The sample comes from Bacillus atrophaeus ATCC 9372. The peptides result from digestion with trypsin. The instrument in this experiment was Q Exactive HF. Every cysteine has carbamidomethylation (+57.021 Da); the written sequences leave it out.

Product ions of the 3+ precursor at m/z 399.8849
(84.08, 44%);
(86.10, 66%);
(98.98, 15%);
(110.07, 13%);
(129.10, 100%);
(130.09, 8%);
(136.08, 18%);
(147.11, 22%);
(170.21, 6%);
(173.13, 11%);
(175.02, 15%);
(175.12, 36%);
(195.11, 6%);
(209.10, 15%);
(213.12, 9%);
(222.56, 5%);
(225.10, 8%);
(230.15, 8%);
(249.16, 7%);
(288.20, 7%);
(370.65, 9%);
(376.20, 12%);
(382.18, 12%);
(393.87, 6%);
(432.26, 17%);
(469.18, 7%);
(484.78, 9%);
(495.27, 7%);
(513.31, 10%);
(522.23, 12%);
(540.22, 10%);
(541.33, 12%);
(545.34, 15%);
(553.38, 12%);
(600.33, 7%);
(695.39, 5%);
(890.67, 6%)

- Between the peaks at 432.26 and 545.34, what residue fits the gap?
  The gap is 113.08, which matches leucine or isoleucine (L/I), residue mass 113.08.

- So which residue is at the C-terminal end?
  Arginine [R].

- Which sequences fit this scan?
  AHMEALLKER
Reliability: firm, 99%

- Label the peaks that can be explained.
  175.12 is y1+, 432.26 is y3+, 545.34 is y4+, 495.27 is y8++, 376.20 is y9+++, 209.10 is b2+, 469.18 is b4+, 540.22 is b5+, 84.08 is imm(K-NH3), 86.10 is imm(L/I), 110.07 is imm(H)